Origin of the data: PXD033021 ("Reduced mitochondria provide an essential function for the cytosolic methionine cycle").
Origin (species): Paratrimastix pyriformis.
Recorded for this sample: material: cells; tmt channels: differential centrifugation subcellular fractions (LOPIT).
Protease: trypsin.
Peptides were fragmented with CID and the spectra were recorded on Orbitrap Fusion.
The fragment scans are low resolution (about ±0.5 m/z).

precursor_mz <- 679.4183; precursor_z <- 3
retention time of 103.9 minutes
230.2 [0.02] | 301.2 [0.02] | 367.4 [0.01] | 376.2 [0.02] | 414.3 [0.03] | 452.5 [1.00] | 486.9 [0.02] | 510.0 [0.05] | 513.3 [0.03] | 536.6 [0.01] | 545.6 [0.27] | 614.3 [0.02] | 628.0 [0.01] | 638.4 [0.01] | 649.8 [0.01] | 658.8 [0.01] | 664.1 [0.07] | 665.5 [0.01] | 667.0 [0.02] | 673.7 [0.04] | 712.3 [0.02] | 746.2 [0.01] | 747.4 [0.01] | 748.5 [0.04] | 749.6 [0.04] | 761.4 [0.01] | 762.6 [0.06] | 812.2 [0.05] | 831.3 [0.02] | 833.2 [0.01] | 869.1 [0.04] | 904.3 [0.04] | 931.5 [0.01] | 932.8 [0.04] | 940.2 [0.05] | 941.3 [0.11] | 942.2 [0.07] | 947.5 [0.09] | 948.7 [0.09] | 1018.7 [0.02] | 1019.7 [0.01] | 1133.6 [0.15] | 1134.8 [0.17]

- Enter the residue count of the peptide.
  Peptide length = 13 residues.

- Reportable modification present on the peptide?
  Yes, the following: a TMT 6/10/11-plex tag on the N-terminus, a TMT 6/10/11-plex tag on K12 and a TMT 6/10/11-plex tag on K13.

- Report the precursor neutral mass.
  Result 2035.233 Da; calc: (m/z − 1.00728) × 3.

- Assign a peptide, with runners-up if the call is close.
  [+229.1629]-AIVTFADADGLK[+229.1629]K[+229.1629] - 0.99

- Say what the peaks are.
  * 452.5 = y4++
* 545.6 = y6++
* 1133.6 = b9
* 947.5 = b7
* 762.6 = y10++
* 812.2 = y11++
* 673.7 = precursor-H2O+++
* 513.3 = b3
* 414.3 = b2
* 614.3 = b4
* 376.2 = y1
* 761.4 = b5